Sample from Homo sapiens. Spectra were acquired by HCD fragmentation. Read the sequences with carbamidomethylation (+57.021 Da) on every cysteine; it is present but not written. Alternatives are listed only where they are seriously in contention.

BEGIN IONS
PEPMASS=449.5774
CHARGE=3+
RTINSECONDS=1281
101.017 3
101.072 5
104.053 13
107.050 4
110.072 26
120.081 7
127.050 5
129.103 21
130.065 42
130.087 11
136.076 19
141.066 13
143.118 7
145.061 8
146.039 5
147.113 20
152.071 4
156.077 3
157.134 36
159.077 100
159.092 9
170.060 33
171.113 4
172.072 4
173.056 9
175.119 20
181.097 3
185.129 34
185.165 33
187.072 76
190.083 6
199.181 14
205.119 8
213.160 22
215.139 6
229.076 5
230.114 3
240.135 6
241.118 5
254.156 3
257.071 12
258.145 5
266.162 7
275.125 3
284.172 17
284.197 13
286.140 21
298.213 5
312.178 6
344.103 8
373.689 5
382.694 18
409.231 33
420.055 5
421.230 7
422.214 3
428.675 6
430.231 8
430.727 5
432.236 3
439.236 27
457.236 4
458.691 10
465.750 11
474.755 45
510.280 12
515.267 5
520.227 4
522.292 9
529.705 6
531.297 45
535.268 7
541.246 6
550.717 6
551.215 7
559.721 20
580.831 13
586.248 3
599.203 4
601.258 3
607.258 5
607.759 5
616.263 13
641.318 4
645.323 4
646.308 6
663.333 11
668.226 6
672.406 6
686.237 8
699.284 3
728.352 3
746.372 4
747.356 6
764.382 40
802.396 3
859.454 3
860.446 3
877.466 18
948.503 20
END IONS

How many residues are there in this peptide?
Residues: 12.

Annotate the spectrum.
imm Q 101.072 | imm H 110.072 | y1-H2O 129.103 | y1-NH3 130.087 | int. AV-CO 143.118 | y1 147.113 | int. LA-CO 157.134 | a2 159.077 | int. AV 171.113 | int. LA 185.129 | int. VL-CO 185.165 | b2 187.072 | int. VL 213.160 | int. LT 215.139 | int. TQ 230.114 | a3 258.145 | y2-H2O 266.162 | int. HH 275.125 | y2 284.172 | int. AVL 284.197 | b3 286.140 | int. LAL 298.213 | y6-H2O++ 373.689 | y6++ 382.694 | y3 421.230 | y7-H2O++ 430.231 | y7-NH3++ 430.727 | y7++ 439.236 | y8-H2O++ 465.750 | y8++ 474.755 | y9-H2O++ 522.292 | y9++ 531.297 | y10++ 580.831 | y5-NH3 646.308 | y5 663.333 | y6-H2O 746.372 | y6-NH3 747.356 | y6 764.382 | y7-H2O 859.454 | y7-NH3 860.446 | y7 877.466 | y8 948.503

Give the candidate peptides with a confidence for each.
1) DAVLALTQNHHK - 0.99

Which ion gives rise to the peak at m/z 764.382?
The identity of the m/z 764.382 peak is y6: the last 6 residues (TQNHHK), charge 1+.